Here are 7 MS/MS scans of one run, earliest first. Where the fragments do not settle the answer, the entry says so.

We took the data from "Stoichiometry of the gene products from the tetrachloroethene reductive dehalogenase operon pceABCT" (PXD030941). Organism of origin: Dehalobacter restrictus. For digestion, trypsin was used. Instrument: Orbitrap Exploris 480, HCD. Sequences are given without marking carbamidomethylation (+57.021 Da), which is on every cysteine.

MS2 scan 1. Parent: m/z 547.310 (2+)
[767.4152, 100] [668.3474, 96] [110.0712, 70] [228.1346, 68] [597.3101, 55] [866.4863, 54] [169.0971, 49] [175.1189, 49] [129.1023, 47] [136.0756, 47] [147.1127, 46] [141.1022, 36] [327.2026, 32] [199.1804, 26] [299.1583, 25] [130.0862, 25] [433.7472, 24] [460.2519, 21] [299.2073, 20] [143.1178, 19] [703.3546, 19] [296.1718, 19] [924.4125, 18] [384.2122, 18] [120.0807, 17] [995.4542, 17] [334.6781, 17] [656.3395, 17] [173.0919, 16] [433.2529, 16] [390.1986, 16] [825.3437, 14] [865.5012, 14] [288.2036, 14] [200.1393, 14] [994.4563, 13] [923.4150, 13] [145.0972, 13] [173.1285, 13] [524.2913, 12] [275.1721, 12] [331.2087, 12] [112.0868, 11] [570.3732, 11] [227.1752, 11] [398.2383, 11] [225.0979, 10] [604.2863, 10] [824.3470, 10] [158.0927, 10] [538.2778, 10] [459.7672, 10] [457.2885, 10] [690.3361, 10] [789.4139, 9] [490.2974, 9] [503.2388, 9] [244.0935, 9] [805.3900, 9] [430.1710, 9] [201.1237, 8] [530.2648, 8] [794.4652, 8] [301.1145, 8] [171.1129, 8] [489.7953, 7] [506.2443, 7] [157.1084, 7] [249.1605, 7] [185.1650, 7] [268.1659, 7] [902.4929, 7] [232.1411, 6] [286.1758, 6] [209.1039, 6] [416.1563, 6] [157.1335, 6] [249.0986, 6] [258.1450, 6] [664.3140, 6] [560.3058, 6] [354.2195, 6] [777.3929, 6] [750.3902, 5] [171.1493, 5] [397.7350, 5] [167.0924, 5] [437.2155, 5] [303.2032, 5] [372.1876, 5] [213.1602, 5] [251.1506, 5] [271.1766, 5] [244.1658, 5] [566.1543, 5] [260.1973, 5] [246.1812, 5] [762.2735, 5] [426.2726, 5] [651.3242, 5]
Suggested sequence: GGIVVAHEVGR 99%
Neutral mass: 1092.605 Da
Order not fixed by the main ion series: G1-I3
Interpreted peaks: immonium H (110.0712), immonium R-NH3 (112.0868), int(GI-CO) (143.1178), y1-H2O (157.1084), y1-NH3 (158.0927), int(GI) (171.1129), y1 (175.1189), int(IV-CO) (185.1650), a3 (200.1393), int(AH) (209.1039), int(IV) (213.1602), b3 (228.1346), y2 (232.1411), y5^2 (299.1583), a4 (299.2073), b4 (327.2026), y3 (331.2087), y6^2 (334.6781), y7^2 (384.2122), b5 (426.2726), y8^2 (433.7472), int(VAHE) (437.2155), y4 (460.2519), y5 (597.3101), y6-NH3 (651.3242), y6 (668.3474), y7-NH3 (750.3902), y7 (767.4152), y8 (866.4863)

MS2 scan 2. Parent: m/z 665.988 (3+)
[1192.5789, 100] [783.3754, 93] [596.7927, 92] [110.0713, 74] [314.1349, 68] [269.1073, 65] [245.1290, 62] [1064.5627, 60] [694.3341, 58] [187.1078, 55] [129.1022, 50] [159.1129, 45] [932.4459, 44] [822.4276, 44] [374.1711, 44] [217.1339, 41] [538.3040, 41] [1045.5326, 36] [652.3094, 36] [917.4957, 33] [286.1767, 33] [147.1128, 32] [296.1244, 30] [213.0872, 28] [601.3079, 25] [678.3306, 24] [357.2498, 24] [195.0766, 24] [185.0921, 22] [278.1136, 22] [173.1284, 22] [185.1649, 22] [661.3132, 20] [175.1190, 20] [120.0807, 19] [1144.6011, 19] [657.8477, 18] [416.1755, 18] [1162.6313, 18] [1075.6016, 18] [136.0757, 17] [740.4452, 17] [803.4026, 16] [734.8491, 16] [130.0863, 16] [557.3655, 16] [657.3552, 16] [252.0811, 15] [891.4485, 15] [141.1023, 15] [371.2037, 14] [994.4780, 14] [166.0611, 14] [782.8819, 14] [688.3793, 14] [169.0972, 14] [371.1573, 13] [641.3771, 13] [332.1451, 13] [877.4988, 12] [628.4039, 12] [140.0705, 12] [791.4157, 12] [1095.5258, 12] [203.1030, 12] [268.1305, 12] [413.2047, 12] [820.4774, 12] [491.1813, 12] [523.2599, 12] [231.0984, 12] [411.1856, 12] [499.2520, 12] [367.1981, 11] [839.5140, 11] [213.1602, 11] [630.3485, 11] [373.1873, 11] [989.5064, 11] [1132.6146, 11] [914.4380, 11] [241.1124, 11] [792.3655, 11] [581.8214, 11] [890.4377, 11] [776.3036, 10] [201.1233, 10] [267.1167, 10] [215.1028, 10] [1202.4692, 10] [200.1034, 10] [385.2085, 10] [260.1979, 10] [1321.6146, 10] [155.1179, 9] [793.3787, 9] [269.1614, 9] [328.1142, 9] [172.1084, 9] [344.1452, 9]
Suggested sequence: ETTVPFQ[+0.9840]PTGDKPVYCR 99%
Neutral mass: 1994.942 Da
Order not fixed by the main ion series: E1-T2, G10-D11, P13-C16
Interpreted peaks: immonium F (120.0807), immonium Y (136.0757), y1 (175.1190), a2 (203.1030), b2-H2O (213.0872), b2 (231.0984), b3-H2O (314.1349), b3 (332.1451), int(PTGD) (371.1573), int(PFQ[+0.9840]) (374.1711), b4-H2O (413.2047), int(PTGDK) (499.2520), y10^2 (596.7927), y11-H2O^2 (652.3094), y11^2 (661.3132), y5 (694.3341), y12^2 (734.8491), y13^2 (783.3754), y6 (822.4276), y8 (994.4780), y9 (1095.5258), y10 (1192.5789), y11 (1321.6146)

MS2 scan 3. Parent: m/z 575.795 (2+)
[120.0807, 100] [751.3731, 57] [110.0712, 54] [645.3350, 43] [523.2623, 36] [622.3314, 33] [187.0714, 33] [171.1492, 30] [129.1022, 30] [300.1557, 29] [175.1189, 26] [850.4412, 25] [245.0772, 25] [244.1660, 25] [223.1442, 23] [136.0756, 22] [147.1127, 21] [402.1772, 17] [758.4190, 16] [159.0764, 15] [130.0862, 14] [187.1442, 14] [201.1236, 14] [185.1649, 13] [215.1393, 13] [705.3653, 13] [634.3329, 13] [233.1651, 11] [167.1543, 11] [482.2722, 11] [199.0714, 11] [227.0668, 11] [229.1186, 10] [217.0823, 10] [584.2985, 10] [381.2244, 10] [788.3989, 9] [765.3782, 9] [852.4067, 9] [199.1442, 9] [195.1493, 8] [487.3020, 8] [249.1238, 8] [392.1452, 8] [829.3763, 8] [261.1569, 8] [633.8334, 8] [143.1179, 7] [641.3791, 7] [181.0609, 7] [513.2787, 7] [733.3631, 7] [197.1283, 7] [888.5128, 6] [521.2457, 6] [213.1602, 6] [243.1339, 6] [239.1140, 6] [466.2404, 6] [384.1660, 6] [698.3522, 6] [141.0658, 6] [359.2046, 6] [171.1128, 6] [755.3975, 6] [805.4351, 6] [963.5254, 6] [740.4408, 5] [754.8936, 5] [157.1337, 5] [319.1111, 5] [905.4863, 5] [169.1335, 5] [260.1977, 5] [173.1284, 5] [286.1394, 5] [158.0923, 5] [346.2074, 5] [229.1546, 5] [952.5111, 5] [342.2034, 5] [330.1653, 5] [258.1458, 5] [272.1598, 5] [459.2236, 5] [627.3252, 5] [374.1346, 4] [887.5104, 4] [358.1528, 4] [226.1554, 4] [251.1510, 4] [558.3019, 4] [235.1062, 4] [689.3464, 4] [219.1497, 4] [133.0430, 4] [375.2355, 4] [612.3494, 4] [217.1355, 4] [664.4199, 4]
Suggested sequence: GELVEVGGSFR as its M+1 isotope 90%
Neutral mass: 1149.575 Da (M+1 peak)
Order not fixed by the main ion series: G1-E2, G8-F10
Interpreted peaks: immonium F (120.0807), y1-NH3 (158.0923), a2 (159.0764), y1 (175.1189), b2 (187.0714), a3 (272.1598), int(EVG) (286.1394), b3 (300.1557), int(ELV) (342.2034), y4 (466.2404), y5 (523.2623), y6 (622.3314), y7-H2O (733.3631), y7 (751.3731), y8 (850.4412), y9 (963.5254)

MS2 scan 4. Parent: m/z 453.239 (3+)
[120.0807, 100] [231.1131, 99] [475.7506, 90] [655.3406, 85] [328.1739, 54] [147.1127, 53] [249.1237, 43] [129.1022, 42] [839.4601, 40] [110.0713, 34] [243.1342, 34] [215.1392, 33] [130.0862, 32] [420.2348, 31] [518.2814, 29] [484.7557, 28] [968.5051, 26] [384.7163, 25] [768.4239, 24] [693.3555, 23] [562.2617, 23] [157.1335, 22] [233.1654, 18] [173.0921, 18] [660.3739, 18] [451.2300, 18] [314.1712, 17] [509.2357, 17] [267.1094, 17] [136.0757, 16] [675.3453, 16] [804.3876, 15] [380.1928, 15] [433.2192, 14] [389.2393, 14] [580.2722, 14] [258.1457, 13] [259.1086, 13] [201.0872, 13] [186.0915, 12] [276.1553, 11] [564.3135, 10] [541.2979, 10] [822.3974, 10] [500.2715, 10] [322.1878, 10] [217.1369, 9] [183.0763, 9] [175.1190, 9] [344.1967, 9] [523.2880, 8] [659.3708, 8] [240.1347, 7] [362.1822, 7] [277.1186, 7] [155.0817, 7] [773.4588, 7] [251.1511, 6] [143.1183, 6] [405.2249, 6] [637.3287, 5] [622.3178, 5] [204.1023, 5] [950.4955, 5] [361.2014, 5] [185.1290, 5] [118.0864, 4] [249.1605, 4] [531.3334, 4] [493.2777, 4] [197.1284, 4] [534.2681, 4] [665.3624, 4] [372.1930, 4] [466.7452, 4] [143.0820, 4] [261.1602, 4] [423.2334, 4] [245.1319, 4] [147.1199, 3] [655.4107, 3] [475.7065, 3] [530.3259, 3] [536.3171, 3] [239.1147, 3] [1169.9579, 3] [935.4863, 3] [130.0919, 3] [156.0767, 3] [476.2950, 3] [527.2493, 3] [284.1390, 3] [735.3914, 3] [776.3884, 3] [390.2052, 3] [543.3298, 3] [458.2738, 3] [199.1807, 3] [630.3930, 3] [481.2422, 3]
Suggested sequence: EFIEAIHELEK 50%; EFIEALHELEK 50%
These differ only by I and L, which have the same mass.
Neutral mass: 1356.695 Da
Interpreted peaks, assuming the first: immonium H (110.0713), immonium F (120.0807), y1-H2O (129.1022), y1-NH3 (130.0862), y1 (147.1127), int(AI-CO) (157.1335), int(EA-CO) (173.0921), int(EA-H2O) (183.0763), int(AI) (185.1290), int(EA) (201.0872), int(IE-CO) (215.1392), int(FI-CO) (233.1654), int(HE-CO) (239.1147), int(IE) (243.1342), a2 (249.1237), int(IH) (251.1511), y2-H2O (258.1457), b2-H2O (259.1086), int(FI) (261.1602), int(HE) (267.1094), y2 (276.1553), b2 (277.1186), int(IEA) (314.1712), int(AIH) (322.1878), y5^2 (328.1739), y9^3 (361.2014), int(IHE-H2O) (362.1822), b3-H2O (372.1930), int(IHE) (380.1928), y6^2 (384.7163), y3 (389.2393), b3 (390.2052), y7^2 (420.2348), int(EAIH) (451.2300), y8-H2O^2 (475.7506), y8^2 (484.7557), int(IHEL) (493.2777), y4-H2O (500.2715), int(HELE) (509.2357), y4 (518.2814), y9^2 (541.2979), y5-H2O (637.3287), y5 (655.3406), y6 (768.4239), y7 (839.4601), y8-H2O (950.4955), y8 (968.5051)

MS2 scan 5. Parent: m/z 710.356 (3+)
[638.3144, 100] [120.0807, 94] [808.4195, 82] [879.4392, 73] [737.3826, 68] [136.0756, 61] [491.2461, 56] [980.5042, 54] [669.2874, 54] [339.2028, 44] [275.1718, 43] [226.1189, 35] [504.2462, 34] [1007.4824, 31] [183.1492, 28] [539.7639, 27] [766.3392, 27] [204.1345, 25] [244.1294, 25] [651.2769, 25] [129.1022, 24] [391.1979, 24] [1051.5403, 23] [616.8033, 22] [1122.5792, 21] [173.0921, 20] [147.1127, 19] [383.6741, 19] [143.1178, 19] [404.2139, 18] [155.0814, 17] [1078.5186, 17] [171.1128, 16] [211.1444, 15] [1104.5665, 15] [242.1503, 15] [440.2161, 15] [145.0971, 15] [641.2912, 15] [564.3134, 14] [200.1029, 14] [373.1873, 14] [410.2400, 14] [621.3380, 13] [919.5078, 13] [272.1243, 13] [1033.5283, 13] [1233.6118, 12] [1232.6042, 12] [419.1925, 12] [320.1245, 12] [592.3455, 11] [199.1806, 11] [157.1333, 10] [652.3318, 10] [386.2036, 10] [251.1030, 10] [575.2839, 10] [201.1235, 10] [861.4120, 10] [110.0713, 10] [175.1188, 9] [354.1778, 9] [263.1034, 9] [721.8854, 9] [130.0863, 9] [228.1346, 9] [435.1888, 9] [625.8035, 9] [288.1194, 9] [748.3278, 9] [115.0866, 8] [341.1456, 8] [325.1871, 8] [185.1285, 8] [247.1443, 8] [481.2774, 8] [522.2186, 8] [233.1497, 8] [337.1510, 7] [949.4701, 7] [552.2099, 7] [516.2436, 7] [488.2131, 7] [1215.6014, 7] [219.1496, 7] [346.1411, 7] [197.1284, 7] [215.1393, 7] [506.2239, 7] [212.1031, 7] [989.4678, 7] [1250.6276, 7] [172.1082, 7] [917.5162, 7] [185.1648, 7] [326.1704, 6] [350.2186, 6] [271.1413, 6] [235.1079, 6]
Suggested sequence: FN[+0.9840]GVSYPIQAATAAVFSEAGK 98%
Neutral mass: 2128.046 Da
Order not fixed by the main ion series: F1-N2, I8-Q9, T12-A13
Interpreted peaks: immonium F (120.0807), y1-H2O (129.1022), y1-NH3 (130.0863), immonium Y (136.0756), int(AV-CO) (143.1178), int(AT-CO) (145.0971), y1 (147.1127), int(AT-H2O) (155.0814), int(AV) (171.1128), int(QA-CO) (172.1082), int(AT) (173.0921), int(PI-CO) (183.1492), int(QA) (200.1029), y2 (204.1345), int(PI) (211.1444), int(VF-CO) (219.1496), int(GVS-H2O) (226.1189), a2 (235.1079), int(IQ) (242.1503), int(GVS) (244.1294), int(VF) (247.1443), int(SY) (251.1030), b2 (263.1034), int(QAA) (271.1413), int(N[+0.9840]GV) (272.1243), y3 (275.1718), int(SEA) (288.1194), b3 (320.1245), int(PIQ) (339.2028), y4-H2O (386.2036), a4 (391.1979), y4 (404.2139), int(PIQA) (410.2400), b4 (419.1925), int(FSEA) (435.1888), int(PIQAA) (481.2774), b5-H2O (488.2131), y5 (491.2461), b5 (506.2239), y6 (638.3144), a6 (641.2912), b6-H2O (651.2769), b6 (669.2874), y15-H2O^2 (721.8854), y7 (737.3826), b7-H2O (748.3278), b7 (766.3392), y8 (808.4195), b8-H2O (861.4120), y10 (980.5042), b9-H2O (989.4678), b9 (1007.4824), y11-H2O (1033.5283), y11 (1051.5403), b10 (1078.5186), y12-H2O (1104.5665), y12 (1122.5792), b12-H2O (1232.6042), y13-NH3 (1233.6118)

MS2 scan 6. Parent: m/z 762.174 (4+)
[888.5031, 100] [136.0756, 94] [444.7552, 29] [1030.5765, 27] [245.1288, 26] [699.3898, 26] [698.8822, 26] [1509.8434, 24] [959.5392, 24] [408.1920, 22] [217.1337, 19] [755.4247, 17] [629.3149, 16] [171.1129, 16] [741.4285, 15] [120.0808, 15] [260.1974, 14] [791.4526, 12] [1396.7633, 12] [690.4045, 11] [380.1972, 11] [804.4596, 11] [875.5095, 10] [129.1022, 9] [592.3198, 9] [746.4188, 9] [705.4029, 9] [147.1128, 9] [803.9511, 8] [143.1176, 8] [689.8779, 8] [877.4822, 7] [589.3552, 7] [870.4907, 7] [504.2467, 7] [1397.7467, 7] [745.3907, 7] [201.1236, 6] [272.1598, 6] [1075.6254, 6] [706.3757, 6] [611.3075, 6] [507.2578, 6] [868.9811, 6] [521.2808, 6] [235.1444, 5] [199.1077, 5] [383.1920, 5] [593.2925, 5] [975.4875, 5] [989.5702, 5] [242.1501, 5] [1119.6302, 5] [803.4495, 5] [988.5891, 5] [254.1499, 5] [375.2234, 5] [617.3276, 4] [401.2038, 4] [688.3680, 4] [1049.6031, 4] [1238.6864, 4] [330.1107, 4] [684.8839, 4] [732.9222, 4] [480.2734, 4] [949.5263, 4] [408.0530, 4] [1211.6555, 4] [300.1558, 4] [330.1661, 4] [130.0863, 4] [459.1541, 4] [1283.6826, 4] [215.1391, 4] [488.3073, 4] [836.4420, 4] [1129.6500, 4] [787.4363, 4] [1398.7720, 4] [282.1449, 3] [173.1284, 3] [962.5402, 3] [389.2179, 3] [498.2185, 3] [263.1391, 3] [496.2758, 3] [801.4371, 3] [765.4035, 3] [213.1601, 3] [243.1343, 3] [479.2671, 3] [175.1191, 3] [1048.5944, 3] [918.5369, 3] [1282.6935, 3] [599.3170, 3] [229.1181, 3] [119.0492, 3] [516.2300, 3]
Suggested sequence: no reliable match
Neutral mass: 3044.667 Da

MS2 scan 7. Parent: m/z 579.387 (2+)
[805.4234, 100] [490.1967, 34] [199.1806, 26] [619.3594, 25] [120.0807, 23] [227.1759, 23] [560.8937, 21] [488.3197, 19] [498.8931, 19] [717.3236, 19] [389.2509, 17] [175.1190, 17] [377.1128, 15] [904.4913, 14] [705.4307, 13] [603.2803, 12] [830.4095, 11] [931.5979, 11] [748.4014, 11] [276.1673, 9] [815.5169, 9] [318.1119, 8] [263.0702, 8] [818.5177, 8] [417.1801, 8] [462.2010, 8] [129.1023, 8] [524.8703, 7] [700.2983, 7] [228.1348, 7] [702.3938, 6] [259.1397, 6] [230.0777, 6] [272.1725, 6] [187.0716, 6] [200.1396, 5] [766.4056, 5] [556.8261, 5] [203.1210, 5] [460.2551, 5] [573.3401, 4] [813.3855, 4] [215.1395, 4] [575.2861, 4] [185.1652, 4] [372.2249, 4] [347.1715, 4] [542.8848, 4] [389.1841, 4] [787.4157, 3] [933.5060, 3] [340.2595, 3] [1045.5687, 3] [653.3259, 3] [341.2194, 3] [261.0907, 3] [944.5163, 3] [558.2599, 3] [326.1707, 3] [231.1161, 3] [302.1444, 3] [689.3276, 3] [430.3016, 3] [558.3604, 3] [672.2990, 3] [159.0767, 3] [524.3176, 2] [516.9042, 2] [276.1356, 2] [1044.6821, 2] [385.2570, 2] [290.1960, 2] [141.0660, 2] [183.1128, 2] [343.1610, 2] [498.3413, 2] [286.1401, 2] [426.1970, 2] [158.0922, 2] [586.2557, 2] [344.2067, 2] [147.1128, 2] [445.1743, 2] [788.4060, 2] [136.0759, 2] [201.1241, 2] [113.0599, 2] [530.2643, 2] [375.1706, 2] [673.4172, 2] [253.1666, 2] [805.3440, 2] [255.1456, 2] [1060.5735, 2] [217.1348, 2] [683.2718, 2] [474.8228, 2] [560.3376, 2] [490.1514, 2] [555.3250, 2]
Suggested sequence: ILLIFQALVK 95%
Neutral mass: 1156.759 Da
Order not fixed by the main ion series: A7-V9
Interpreted peaks: immonium F (120.0807), y1-H2O (129.1023), y1 (147.1128), a2 (199.1806), b2 (227.1759), b3 (340.2595), y4 (430.3016), y5 (558.3604), y6 (705.4307), y7 (818.5177), y8 (931.5979), y9 (1044.6821)